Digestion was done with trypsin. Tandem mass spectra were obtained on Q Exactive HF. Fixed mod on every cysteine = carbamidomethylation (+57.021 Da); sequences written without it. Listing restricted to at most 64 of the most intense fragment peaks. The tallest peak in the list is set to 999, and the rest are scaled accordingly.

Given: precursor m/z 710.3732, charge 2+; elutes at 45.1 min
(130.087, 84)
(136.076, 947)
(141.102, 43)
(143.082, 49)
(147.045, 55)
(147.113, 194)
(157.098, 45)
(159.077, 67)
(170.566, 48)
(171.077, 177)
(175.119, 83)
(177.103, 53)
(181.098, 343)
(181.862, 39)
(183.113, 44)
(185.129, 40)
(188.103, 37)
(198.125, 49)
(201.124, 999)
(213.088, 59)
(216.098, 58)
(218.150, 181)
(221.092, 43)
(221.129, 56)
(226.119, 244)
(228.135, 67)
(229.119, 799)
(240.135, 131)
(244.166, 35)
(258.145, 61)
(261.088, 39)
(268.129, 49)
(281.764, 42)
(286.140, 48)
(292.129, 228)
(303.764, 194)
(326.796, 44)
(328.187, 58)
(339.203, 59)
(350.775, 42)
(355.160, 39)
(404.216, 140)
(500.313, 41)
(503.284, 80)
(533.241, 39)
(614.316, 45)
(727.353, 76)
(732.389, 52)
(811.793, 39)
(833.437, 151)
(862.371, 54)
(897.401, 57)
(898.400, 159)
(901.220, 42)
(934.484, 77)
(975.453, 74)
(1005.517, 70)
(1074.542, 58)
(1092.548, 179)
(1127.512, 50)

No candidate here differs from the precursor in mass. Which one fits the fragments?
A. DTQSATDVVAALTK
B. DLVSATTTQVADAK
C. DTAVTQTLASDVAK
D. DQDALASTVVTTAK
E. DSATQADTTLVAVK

Best fit: B
Matching b and y ions: 1 for A, 11 for B, 2 for C, 2 for D and 1 for E.

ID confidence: very strong, 99%
Assignments:
- 201.124: a2
- 229.119: b2
- 147.113: y1
- 218.150: y2
- 1092.548: y11
- 833.437: y8
- 404.216: y4
- 240.135: int VSA-H2O
- 130.087: y1-NH3
- 503.284: y5
- 934.484: y9
- 1005.517: y10
- 228.135: int QV
- 159.077: int SA
- 258.145: int VSA
- 328.187: b3
- 1074.542: y11-H2O
- 732.389: y7
- 286.140: int VAD
- 614.316: y6-NH3